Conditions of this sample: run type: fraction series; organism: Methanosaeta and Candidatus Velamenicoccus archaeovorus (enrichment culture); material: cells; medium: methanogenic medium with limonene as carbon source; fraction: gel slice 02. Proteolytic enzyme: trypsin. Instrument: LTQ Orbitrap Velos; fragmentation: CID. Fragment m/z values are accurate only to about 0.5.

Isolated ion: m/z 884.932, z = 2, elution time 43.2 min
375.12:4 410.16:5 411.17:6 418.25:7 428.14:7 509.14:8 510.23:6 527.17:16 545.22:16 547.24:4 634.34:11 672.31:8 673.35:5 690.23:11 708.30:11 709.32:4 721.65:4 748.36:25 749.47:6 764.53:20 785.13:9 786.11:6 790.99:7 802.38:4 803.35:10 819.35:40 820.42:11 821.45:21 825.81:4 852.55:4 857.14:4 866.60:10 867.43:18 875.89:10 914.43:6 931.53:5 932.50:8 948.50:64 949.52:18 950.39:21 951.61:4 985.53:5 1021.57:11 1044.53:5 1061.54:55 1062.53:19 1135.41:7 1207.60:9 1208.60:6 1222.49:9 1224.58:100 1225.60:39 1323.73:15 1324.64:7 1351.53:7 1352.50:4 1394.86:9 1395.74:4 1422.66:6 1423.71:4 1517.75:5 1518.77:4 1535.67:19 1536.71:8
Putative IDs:
* STGEAVYLEANSEALSK, probability 0.99
Elemental formula: C75H121N19O30
Intensity explained: 83%
Bond coverage: 13 of 16
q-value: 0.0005
Order not fixed by the main ion series: S1-T2, G3-E4, S16-K17
What each peak is:
| m/z | ion |
|---|---|
| 1224.58 | y11 |
| 948.50 | y9 |
| 1061.54 | y10 |
| 819.35 | y8 |
| 1225.60 | y11 M+1 |
| 748.36 | y7 |
| 821.45 | b8 |
| 950.39 | b9 |
| 1062.53 | y10 M+1 |
| 1535.67 | b15 |
| 949.52 | y9 M+1 |
| 545.22 | b6 |
| 527.17 | b6-18 |
| 1323.73 | y12 |
| 1021.57 | b10 |
| 820.42 | y8 M+1 |
| 634.34 | y6 |
| 690.23 | b7-18 |
| 708.30 | b7 |
| 803.35 | b8-18 |
| 875.89 | precursor-18^2 |
| 1222.49 | b12 |
| 1394.86 | y13 |
| 1207.60 | y11-17 |
| 932.50 | b9-18 |
| 1536.71 | b15 M+1 |
| 790.99 | y15^2 |
| 1351.53 | b13 |
| 428.14 | b5-18 |
| 1135.41 | b11 |
| 418.25 | y4 |
| 1324.64 | y12 M+1 |
| 1208.60 | y11-17 M+1 |
| 749.47 | y7 M+1 |
| 1422.66 | b14 |
| 1517.75 | b15-18 |
| 410.16 | y8^2 |
| 1044.53 | y10-17 |
| 1395.74 | y13 M+1 |
| 547.24 | y5 |
| 1423.71 | b14 M+1 |
| 802.38 | y8-17 |
| 1352.50 | b13 M+1 |
| 709.32 | b7 M+1 |
| 375.12 | b4 |